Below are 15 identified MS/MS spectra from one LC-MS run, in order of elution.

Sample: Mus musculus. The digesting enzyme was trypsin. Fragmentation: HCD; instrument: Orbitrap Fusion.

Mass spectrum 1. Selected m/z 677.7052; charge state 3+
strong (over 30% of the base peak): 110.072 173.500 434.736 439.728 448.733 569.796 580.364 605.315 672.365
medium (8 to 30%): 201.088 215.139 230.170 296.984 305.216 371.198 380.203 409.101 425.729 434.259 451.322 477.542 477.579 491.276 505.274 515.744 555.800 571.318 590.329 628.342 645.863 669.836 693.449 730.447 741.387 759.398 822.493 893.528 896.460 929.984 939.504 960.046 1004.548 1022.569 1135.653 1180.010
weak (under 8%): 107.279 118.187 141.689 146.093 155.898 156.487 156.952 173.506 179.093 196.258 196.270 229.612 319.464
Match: (tmtpro)-EHTSHLEAELEK(tmtpro)
Probability: 99%
Assigned peaks: b5++ at 448.73, b7++ at 569.80, y2+ at 580.36, immonium H at 110.07, b5-H2O++ at 439.73, b8++ at 605.32, b3+ at 672.37, y1+ at 451.32, b4+ at 759.40, b9++ at 669.84, y3+ at 693.45, y5+ at 893.53, y6+ at 1022.57, b1+ at 434.26, b6++ at 505.27, y7+ at 1135.65, b4-H2O+ at 741.39, b4++ at 380.20, b5+ at 896.46, y4+ at 822.49, b2+ at 571.32, intact tag at 305.22, b4-H2O++ at 371.20, int. EA at 201.09

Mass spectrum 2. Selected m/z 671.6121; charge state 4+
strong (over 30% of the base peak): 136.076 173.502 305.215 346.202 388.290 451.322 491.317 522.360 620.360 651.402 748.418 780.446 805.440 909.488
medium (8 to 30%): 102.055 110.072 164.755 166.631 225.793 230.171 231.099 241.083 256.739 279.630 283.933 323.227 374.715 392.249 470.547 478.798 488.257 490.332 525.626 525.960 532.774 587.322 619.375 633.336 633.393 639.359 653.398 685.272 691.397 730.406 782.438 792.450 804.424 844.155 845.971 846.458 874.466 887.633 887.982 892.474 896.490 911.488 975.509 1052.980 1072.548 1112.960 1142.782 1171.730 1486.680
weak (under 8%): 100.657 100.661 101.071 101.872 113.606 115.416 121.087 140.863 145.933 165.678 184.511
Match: (tmtpro)-SVEAGGSTEGK(tmtpro)YEEEAK(tmtpro)
Probability: 99%
Assigned peaks: y1+ at 451.32, b3+ at 620.36, y2+ at 522.36, y4+ at 780.45, b6+ at 805.44, intact tag at 305.22, b2+ at 491.32, y3+ at 651.40, immonium Y at 136.08, b5+ at 748.42, y5+ at 909.49, b4+ at 691.40, immonium E at 102.06, y6+ at 1072.55, b7+ at 892.47, int. GK(tmtpro) at 490.33, b1+ at 392.25, b12++ at 887.98, int. EGK(tmtpro)Y at 782.44, b8-H2O+ at 975.51, y3-H2O+ at 633.39, b7-H2O+ at 874.47, b5-H2O+ at 730.41, y9++ at 845.97, y10++ at 896.49, int. TE at 231.10, int. GK(tmtpro)Y at 653.40, int. EGK(tmtpro) at 619.38

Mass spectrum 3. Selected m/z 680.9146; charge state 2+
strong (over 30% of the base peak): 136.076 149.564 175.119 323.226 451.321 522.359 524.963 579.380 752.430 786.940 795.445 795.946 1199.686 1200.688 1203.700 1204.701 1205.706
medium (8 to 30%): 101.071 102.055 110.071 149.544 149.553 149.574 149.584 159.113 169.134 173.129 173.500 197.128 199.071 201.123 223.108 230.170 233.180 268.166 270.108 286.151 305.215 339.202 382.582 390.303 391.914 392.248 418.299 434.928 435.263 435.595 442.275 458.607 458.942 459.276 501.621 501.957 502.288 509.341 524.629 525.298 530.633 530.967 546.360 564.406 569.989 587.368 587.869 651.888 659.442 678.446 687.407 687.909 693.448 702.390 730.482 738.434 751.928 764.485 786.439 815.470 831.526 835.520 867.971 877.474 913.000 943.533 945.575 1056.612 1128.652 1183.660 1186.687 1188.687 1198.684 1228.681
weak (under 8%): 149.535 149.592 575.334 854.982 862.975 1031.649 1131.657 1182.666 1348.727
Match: (tmtpro)-LQIATNLQR
Probability: 90%
Assigned peaks: y1+ at 175.12, intact tag at 305.22, y8+ at 943.53, b1+ at 418.30, b4+ at 730.48, b2+ at 546.36, b3+ at 659.44, b6+ at 945.58, y7+ at 815.47, a1+ at 390.30, b5+ at 831.53, y6+ at 702.39, y2-NH3+ at 286.15, immonium Q at 101.07

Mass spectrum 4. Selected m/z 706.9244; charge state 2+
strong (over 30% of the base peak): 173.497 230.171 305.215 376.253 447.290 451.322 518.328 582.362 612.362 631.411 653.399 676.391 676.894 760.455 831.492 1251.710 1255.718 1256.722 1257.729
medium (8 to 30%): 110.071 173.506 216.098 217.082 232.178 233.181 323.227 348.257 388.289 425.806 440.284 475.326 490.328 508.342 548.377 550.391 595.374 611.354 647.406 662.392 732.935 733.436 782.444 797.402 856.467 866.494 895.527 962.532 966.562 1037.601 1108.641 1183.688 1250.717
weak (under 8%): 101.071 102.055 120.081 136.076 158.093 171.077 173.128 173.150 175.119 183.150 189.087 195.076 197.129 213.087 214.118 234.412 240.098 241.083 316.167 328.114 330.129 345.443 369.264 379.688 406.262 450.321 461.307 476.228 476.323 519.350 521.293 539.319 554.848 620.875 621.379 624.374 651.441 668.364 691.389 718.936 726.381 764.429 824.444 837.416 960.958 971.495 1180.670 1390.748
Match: (tmtpro)-AAALEAMK(tmtpro)
Probability: 99%
Assigned peaks: y1+ at 451.32, b6+ at 831.49, b5+ at 760.46, b3+ at 518.33, intact tag at 305.22, y3+ at 653.40, b1+ at 376.25, b2+ at 447.29, b4+ at 631.41, y2+ at 582.36, y4+ at 782.44, y5+ at 895.53, y7+ at 1037.60, b7+ at 962.53, y6+ at 966.56, a3+ at 490.33, a1+ at 348.26, immonium E at 102.06, y4-H2O+ at 764.43

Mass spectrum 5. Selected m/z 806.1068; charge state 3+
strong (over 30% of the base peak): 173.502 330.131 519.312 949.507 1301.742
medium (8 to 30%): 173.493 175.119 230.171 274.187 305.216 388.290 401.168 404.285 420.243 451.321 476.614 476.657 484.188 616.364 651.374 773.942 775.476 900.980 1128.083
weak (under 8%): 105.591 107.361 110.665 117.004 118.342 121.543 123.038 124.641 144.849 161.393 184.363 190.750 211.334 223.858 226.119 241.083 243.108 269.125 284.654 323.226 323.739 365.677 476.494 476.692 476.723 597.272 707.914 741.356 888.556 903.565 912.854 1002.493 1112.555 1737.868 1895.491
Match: (tmtpro)-VDPPC(cam)ELPELEK(tmtpro)PER
Probability: 90%
Assigned peaks: y13++ at 949.51, b2+ at 519.31, y8+ at 1301.74, y12++ at 900.98, intact tag at 305.22, y1+ at 175.12, int. PPC(cam)E at 484.19, b1+ at 404.29, b3+ at 616.36, y8++ at 651.37, b6+ at 1002.49, int. PPC(cam)EL at 597.27, y9++ at 707.91

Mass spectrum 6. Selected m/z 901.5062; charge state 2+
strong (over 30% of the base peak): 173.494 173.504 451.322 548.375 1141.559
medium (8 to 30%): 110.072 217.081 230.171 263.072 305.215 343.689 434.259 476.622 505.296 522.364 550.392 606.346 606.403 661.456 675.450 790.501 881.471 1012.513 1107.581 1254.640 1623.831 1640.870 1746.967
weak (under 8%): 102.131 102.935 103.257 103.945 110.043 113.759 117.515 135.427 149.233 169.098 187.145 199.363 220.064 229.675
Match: (tmtpro)-EATFQMELPK(tmtpro)
Probability: 99%
Assigned peaks: y2+ at 548.38, y1+ at 451.32, b7+ at 1141.56, b8+ at 1254.64, b6+ at 1012.51, b5+ at 881.47, b3+ at 606.35, b1+ at 434.26, y4+ at 790.50, y3+ at 661.46, intact tag at 305.22, b2+ at 505.30

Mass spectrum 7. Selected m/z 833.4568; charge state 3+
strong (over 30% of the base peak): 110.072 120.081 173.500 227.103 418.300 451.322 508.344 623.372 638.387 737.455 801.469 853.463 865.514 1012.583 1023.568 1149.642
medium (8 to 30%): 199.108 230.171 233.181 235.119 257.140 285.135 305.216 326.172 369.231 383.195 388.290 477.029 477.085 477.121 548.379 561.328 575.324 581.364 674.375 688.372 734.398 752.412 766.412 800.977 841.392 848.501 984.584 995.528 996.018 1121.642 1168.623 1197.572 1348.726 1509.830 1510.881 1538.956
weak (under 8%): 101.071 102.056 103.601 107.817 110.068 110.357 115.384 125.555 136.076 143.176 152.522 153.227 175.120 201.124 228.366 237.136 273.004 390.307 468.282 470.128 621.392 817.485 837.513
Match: (tmtpro)-YLGNAVDLSSFDFRTGK(tmtpro)
Probability: 90%
Assigned peaks: y2+ at 508.34, y1+ at 451.32, b3+ at 638.39, immonium F at 120.08, intact tag at 305.22, b2+ at 581.36, y9+ at 1348.73, b15++ at 996.02, b1+ at 468.28, immonium Y at 136.08

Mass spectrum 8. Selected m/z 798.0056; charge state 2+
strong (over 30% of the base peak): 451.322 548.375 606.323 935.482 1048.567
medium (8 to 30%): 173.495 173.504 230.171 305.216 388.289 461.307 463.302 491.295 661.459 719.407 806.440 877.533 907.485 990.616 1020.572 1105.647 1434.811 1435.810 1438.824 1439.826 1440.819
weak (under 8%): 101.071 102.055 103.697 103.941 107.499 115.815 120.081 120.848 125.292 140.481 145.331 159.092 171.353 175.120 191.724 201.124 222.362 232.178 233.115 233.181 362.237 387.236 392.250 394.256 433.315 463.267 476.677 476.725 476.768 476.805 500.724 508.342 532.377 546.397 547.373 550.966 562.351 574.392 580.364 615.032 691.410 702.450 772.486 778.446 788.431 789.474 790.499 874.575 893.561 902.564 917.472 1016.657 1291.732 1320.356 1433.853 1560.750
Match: (tmtpro)-GVLQSLIEK(tmtpro)
Probability: 90%
Assigned peaks: y1+ at 451.32, intact tag at 305.22, b2+ at 461.31, b1+ at 362.24, b6+ at 902.56, b5+ at 789.47, b4+ at 702.45, y5+ at 893.56, y2+ at 580.36, b3+ at 574.39, a2+ at 433.32, a3+ at 546.40, y2-H2O+ at 562.35, a6+ at 874.58, immonium E at 102.06, immonium Q at 101.07
Looks chimeric with: (tmtpro)-WDLSELPK(tmtpro), 2+, precursor 798.47. Ions: y2+ at 548.38, b2+ at 606.32, y3+ at 661.46, b3+ at 719.41, y4+ at 790.50, b4+ at 806.44, y5+ at 877.53, b5+ at 935.48, y6+ at 990.62, b6+ at 1048.57, y7+ at 1105.65

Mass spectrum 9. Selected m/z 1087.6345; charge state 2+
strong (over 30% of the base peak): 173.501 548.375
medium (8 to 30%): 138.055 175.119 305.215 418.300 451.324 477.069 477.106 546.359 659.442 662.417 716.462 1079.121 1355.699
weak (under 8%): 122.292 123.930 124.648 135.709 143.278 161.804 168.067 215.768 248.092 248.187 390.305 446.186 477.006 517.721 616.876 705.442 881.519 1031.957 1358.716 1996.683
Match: (tmtpro)-LQLGPETLLQDNPK(tmtpro)
Probability: 99%
Assigned peaks: y2+ at 548.38, b1+ at 418.30, intact tag at 305.22, b2+ at 546.36, y1+ at 451.32, b3+ at 659.44, y3+ at 662.42, b4+ at 716.46, prec-NH3++ at 1079.12, a1+ at 390.31

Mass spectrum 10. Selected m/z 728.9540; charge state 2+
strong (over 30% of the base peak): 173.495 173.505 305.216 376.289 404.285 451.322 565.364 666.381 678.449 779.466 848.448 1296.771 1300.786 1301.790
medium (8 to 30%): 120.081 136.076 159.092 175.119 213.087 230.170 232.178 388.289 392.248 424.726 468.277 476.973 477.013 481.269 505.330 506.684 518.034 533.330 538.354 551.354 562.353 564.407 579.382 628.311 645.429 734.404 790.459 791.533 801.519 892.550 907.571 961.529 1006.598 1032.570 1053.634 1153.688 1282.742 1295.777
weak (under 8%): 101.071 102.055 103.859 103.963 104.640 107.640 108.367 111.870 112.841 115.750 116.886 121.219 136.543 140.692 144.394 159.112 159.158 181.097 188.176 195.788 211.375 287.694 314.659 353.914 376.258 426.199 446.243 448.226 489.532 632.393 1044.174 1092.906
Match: (tmtpro)-VFDLLNK(tmtpro)
Probability: 99%
Assigned peaks: y1+ at 451.32, b3+ at 666.38, b1+ at 404.29, intact tag at 305.22, y2+ at 565.36, b4+ at 779.47, y3+ at 678.45, a1+ at 376.29, y4+ at 791.53, immonium F at 120.08, y6+ at 1053.63, b5+ at 892.55, b6+ at 1006.60, b2+ at 551.35

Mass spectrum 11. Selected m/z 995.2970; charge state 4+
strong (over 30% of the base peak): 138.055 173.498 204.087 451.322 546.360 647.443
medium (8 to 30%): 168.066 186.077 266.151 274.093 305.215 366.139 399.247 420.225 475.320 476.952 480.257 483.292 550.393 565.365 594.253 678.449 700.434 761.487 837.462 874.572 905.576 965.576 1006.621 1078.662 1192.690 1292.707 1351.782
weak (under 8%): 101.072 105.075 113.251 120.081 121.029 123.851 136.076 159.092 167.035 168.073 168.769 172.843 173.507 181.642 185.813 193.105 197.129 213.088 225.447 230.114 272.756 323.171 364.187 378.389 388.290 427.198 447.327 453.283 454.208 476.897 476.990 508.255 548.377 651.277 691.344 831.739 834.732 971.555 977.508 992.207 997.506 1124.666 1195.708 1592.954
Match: (tmtpro)-GIAPGPPALSVSPQNNQSPDPGLGGVAASYLNPVK(tmtpro)
Probability: 90%
Assigned peaks: y3+ at 647.44, b3+ at 546.36, y1+ at 451.32, b5+ at 700.43, y4+ at 761.49, b2+ at 475.32, y5+ at 874.57, b9+ at 1078.66, int. PGPPA at 420.23, b8+ at 965.58, intact tag at 305.22, y2+ at 550.39, int. PPA at 266.15, a2+ at 447.33, y7+ at 1124.67, immonium Y at 136.08, int. APGP at 323.17, int. SPQN at 427.20, int. AAS at 230.11, y8+ at 1195.71, int. PQNN at 454.21, int. SYL at 364.19, immonium Q at 101.07

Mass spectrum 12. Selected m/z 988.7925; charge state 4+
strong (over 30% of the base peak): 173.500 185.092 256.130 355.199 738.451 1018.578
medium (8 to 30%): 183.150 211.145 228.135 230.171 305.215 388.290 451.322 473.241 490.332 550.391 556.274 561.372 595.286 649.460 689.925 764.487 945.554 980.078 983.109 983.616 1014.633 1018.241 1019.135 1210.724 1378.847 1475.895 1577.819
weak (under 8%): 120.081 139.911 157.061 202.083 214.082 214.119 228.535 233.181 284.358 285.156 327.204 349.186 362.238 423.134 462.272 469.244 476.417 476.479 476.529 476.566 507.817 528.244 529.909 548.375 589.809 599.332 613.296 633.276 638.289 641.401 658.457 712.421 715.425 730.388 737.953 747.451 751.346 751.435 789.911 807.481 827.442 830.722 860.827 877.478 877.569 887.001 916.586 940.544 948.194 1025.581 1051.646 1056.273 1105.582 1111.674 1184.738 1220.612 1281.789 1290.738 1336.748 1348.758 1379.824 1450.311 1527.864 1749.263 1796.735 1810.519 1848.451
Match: (ac)-AAAVNSGSSLPLFDC(cam)PTWAGK(tmtpro)PPPGLHLDVVK(tmtpro)
Probability: 99%
Assigned peaks: b3+ at 256.13, b2+ at 185.09, y11++ at 738.45, b4+ at 355.20, y22+++ isotope at 1018.58, y1+ at 451.32, y11+ at 1475.90, y10++ at 689.93, y13++ isotope at 983.62, int. LP at 211.15, y4+ at 764.49, b6+ at 556.27, intact tag at 305.22, int. PTWAGK(tmtpro) at 945.55, a3+ at 228.14, y2+ at 550.39, y6+ at 1014.63, y3+ at 649.46, int. LP-CO at 183.15, y10+ at 1378.85, b7-H2O+ at 595.29, int. PLFD at 473.24, y13++ at 983.11, y22+++ at 1018.24, y17++ at 1210.72, int. GK(tmtpro) at 490.33, int. AGK(tmtpro) at 561.37, y5+ at 877.57, int. NS at 202.08, y17+++ at 807.48, y6++ at 507.82, a4+ at 327.20, y9+ at 1281.79, y9++ at 641.40, y8+ at 1184.74, y18++ at 1290.74, int. PPPGL at 462.27, int. PPPGLH at 599.33, y18+++ at 860.83, y15++ at 1111.67, int. AVN at 285.16, y20+++ at 948.19, int. PLFDC(cam) at 633.28, int. FDC(cam) at 423.13, int. VN at 214.12, int. WAGK(tmtpro) at 747.45, b5+ at 469.24, immonium F at 120.08, b7+ at 613.30, int. PPPG at 349.19

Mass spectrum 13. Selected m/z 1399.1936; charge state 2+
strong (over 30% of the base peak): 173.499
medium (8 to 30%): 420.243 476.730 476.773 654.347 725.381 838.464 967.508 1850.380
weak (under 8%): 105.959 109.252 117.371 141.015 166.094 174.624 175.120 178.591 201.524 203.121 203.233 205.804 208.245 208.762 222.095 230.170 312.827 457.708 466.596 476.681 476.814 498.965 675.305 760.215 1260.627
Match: (tmtpro)-DFSALESQLQDTQELLQEENR
Probability: 90%
Assigned peaks: b1+ at 420.24, b4+ at 725.38, b6+ at 967.51, b5+ at 838.46, b3+ at 654.35, y5+ at 675.31, y1+ at 175.12

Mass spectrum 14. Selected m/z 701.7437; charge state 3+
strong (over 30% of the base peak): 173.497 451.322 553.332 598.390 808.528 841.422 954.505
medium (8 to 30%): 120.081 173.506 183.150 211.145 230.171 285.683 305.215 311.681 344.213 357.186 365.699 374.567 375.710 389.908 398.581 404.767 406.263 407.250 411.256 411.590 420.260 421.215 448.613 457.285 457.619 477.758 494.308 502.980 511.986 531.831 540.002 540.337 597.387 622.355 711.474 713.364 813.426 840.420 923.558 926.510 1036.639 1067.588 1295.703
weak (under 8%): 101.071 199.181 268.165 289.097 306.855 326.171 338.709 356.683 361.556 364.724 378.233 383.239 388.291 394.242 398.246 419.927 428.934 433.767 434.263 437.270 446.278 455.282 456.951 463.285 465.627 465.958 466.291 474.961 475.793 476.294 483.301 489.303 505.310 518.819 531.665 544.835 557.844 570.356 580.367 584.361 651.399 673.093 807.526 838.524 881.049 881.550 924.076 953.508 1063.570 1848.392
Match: (tmtpro)-TFC(cam)QLILDPIFK(tmtpro)
Probability: 99%
Assigned peaks: b4+ at 841.42, y2+ at 598.39, y4+ at 808.53, b5+ at 954.51, y1+ at 451.32, b2+ at 553.33, int. PI-CO at 183.15, b3+ at 713.36, y5+ at 923.56, b8+ at 1295.70, b1+ at 406.26, int. PI at 211.15, y3+ at 711.47, b6+ at 1067.59, y4++ at 404.77, a5+ at 926.51, a4+ at 813.43, immonium F at 120.08, intact tag at 305.22, y6+ at 1036.64, int. LDP at 326.17, int. C(cam)Q at 289.10, immonium Q at 101.07, y6++ at 518.82

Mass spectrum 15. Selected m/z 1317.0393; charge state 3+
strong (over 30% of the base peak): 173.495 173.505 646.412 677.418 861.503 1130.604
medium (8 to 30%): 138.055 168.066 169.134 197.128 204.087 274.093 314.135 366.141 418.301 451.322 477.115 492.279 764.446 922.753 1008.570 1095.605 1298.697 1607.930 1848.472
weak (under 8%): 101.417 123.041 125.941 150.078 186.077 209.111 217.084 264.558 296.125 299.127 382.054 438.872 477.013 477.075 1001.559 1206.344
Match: (tmtpro)-ILDPNSGEPAPVLSSPTPTDLSTFLSFPSPEK(tmtpro)
Probability: 90%
Assigned peaks: y5+ at 861.50, b3+ at 646.41, y3+ at 677.42, b8+ at 1130.60, y6+ at 1008.57, y1+ at 451.32, y7+ at 1095.61, int. PV-CO at 169.13, int. PTD at 314.14, b1+ at 418.30, y4+ at 764.45, b10+ at 1298.70, int. PV at 197.13, int. PTD-H2O at 296.13, b7+ at 1001.56, int. TD at 217.08